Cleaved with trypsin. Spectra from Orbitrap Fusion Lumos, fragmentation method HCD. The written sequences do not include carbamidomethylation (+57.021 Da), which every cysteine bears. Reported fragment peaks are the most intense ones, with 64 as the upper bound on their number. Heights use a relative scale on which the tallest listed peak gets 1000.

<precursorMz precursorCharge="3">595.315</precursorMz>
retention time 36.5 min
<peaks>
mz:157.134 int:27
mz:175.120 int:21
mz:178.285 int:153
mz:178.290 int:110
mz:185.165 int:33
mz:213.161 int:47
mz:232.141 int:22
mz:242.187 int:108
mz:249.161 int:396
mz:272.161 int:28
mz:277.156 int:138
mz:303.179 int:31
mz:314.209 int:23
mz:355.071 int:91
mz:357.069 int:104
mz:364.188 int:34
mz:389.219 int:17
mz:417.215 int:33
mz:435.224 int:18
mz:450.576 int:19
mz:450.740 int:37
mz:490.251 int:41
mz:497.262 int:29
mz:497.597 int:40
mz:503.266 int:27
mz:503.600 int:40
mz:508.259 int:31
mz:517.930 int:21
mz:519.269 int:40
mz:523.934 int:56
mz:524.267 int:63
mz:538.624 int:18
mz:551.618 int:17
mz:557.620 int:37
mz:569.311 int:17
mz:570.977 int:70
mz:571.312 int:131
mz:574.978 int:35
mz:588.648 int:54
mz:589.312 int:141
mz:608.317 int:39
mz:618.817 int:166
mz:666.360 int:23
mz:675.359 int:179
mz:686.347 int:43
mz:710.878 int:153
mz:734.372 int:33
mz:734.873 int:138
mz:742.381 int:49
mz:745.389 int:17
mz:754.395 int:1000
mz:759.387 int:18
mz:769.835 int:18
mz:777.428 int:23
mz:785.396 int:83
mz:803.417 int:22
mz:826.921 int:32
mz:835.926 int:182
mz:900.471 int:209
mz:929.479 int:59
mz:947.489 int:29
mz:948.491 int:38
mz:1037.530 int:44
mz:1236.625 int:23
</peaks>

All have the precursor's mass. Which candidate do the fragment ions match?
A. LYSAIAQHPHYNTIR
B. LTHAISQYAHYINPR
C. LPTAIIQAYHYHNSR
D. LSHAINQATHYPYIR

Answer: A (LYSAIAQHPHYNTIR). Matching the b and y ions to the spectrum gives 16 for A, 3 for B, 2 for C and 4 for D.

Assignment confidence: very high, 99%
Peak annotations: y1 = 175.120, a2 = 249.161, int(SAI) = 272.161, b2 = 277.156, b3 = 364.188, b4-H2O = 417.215, b4 = 435.224, y7++ = 450.740, y13+++ = 503.266, y13+++ iso1 = 503.600, y8++ = 519.269, y14+++ = 557.620, p-H2O+++ = 589.312, y10++ = 618.817, y5 = 666.360, y11++ = 675.359, y12++ = 710.878, y13-H2O++ = 745.389, y13++ = 754.395, y6 = 803.417, y14-H2O++ = 826.921, y14++ = 835.926, y7 = 900.471, y8 = 1037.530, y10 = 1236.625